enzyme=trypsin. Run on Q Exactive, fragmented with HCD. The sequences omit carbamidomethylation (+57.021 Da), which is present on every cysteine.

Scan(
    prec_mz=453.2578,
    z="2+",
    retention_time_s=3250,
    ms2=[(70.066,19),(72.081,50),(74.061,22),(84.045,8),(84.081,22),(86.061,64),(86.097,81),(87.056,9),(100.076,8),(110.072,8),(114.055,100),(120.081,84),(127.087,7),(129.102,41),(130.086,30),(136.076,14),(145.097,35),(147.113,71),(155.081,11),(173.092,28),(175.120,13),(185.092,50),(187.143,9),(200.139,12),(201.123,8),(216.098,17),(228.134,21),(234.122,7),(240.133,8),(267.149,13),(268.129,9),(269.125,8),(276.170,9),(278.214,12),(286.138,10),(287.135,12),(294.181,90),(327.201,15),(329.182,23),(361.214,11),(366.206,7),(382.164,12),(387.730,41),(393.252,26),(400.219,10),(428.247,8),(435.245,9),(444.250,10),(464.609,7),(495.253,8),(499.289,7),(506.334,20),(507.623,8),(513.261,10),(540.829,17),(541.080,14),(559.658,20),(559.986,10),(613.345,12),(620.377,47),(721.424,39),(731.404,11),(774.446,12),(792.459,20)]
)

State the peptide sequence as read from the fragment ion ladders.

Precursor m/z = 453.2578, charge = 2+, neutral mass = 904.501 Da.

Start at 19.018 (water plus a proton) and follow the y series from the C-terminus:
y1 147.113: +128.095 = K
y2 294.181: +147.068 = F
y3 393.252: +99.071 = V
y4 506.334: +113.082 = L/I
y5 620.377: +114.043 = N
y6 721.424: +101.047 = T
y7 792.459: +71.035 = A
End of the y ladder to MH+: 113.05 = A with the terminal +42.01

With a proton (1.007) as the starting point, the b ladder from the N-terminus reads:
b1 114.055: +113.048 = A with the terminal +42.01
b2 185.092: +71.037 = A
b3 286.138: +101.046 = T
b5 513.261: +227.123 = a mass that would fit A + R, or L/I + N, or Q + V
Delta mass, final b ion to full peptide (MH+ minus water): 374.24 = a gap of unknown composition

The spectrum is assigned to [+42.0106]-AATNLVFK, calculated mass 904.502 Da. The steps do not tell L from I, so the letters chosen there are not shown by the ladders.

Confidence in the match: almost certain, 99%
Annotated peaks: 72.081 immonium V | 74.061 immonium T | 84.081 immonium K-17 | 86.061 a1 | 86.097 immonium L/I | 87.056 immonium N | 114.055 b1 | 120.081 immonium F | 129.102 y1-18 | 130.086 y1-17 | 145.097 internal AT-28 | 147.113 y1 | 155.081 internal AT-18 | 173.092 internal AT | 185.092 b2 | 200.139 internal NL-28 | 216.098 internal TN | 228.134 internal NL | 268.129 b3-18 | 269.125 internal ATN-18 | 276.170 y2-18 | 286.138 b3 | 287.135 internal ATN | 294.181 y2 | 327.201 internal NLV | 329.182 internal TNL | 361.214 y6^2 | 387.730 y7-18^2 | 393.252 y3 | 400.219 internal ATNL | 428.247 internal TNLV | 444.250 precursor-18^2 | 495.253 b5-18 | 506.334 y4 | 513.261 b5 | 620.377 y5 | 721.424 y6 | 774.446 y7-18 | 792.459 y7